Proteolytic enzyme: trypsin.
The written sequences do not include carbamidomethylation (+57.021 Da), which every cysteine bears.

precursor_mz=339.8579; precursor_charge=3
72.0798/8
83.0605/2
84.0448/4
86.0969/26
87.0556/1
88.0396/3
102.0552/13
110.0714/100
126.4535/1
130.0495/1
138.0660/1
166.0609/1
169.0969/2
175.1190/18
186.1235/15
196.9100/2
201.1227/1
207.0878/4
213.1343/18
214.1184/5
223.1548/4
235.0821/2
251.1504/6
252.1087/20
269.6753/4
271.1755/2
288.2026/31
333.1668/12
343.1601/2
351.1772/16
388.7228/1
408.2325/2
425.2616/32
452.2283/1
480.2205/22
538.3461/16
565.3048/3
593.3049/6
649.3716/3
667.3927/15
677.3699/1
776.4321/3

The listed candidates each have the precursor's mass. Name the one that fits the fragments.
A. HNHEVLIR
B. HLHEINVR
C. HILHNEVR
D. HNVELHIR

D
Ion matches (b and y): 3 for A, 2 for B, 2 for C and 11 for D.

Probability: 99%
Annotated peaks:
imm(V)	72.0798
imm(E-18)	84.0448
imm(L/I)	86.0969
imm(N)	87.0556
imm(E)	102.0552
imm(H)	110.0714
y1	175.1190
int(NV-28)	186.1235
y3^2+	213.1343
int(NV)	214.1184
int(LH-28)	223.1548
b2-17	235.0821
int(LH)	251.1504
b2	252.1087
y4^2+	269.6753
y2-17	271.1755
y2	288.2026
b3-18	333.1668
int(NVE)	343.1601
b3	351.1772
y3-17	408.2325
y3	425.2616
a4	452.2283
b4	480.2205
y4	538.3461
a5	565.3048
b5	593.3049
y5-18	649.3716
y5	667.3927